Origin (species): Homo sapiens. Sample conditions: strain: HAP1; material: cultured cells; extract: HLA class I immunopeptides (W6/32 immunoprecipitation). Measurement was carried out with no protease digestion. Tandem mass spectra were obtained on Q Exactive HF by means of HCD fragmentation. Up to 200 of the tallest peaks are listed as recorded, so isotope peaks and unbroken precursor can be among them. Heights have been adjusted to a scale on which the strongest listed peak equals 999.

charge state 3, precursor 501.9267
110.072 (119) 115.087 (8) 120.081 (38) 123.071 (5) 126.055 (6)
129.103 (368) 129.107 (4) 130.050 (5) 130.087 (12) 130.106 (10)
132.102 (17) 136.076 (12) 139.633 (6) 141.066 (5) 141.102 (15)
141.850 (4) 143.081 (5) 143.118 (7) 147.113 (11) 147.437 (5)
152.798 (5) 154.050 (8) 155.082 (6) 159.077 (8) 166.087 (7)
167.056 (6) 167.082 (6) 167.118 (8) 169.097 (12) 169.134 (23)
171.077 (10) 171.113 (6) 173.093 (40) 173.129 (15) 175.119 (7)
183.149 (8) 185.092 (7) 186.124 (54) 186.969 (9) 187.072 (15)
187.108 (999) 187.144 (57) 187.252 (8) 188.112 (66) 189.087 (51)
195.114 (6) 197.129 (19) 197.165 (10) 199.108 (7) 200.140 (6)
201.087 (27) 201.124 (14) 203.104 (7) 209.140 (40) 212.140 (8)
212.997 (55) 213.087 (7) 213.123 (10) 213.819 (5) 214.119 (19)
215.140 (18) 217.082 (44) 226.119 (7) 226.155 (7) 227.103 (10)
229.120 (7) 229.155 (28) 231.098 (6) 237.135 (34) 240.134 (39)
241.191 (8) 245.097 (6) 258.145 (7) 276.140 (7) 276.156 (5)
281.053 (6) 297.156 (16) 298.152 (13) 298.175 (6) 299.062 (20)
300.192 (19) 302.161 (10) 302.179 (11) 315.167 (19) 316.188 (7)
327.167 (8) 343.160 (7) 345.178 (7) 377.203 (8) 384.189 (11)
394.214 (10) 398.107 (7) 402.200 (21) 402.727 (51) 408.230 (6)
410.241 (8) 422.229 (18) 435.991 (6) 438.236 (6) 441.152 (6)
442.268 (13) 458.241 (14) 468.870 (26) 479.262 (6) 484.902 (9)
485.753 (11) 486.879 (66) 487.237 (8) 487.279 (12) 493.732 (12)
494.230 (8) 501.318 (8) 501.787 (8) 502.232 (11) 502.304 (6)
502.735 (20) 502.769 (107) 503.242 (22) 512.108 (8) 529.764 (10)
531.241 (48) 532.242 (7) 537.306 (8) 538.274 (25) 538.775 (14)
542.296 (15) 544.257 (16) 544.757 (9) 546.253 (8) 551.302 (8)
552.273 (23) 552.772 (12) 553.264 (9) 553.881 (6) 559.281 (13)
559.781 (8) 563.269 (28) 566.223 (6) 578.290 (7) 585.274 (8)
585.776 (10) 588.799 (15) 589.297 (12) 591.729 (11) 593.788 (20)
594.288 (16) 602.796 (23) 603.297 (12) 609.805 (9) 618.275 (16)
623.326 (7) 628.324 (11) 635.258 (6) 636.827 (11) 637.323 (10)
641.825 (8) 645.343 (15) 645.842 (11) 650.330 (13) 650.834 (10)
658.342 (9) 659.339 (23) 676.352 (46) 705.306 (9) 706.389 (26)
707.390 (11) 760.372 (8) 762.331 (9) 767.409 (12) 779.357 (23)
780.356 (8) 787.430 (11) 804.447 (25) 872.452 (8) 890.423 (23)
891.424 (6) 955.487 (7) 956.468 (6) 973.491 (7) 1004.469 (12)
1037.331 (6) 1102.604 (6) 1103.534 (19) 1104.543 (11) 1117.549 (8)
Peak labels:
  187.108 y_2
  188.112 y_2 13C
  187.144 int. TL-CO
  186.124 int. KG
  189.087 a_2
  531.241 b_5
  217.082 b_2
  173.093 b_3²⁺
  240.134 int. EK-H2O
  659.339 b_13²⁺
  890.423 b_9
  602.796 b_12²⁺
  552.273 b_11²⁺
  402.200 b_4
  593.788 b_12-H2O²⁺
  197.129 int. TL-H2O
  300.192 y_3
  315.167 int. EKG
  214.119 int. NV
  1103.534 b_11
  215.140 int. TL
  594.288 b_12-H2O²⁺ 13C
  297.156 int. EKG-H2O
  618.275 b_6
  173.129 int. VT-CO
  187.072 int. GE
  201.124 int. VT
  650.330 b_13-H2O²⁺
  552.772 b_11²⁺ 13C
  169.097 y_2-H2O
  493.732 b_10-H2O²⁺
  1004.469 b_10
  603.297 b_12²⁺ 13C
  1104.543 b_11 13C
  384.189 b_4-H2O
  650.834 b_13-H2O²⁺ 13C
  762.331 b_8
  705.306 b_7
  327.167 b_3-H2O
  494.230 b_10-H2O²⁺ 13C
  159.077 int. GE-CO
  258.145 int. EK
  532.242 b_5 13C
  345.178 b_3
  891.424 b_9 13C
Match: SEKGESSGKNVTLPA
Assignment confidence: confident
PTMs: none | Molecular formula: C62H106N18O25 | Precursor error: +0.4 ppm | Intensity explained: 46% | Backbone bonds with an ion: 12 of 14 | Neutral mass: 1502.758 Da | Order taken from the database: S1-E2, P14-A15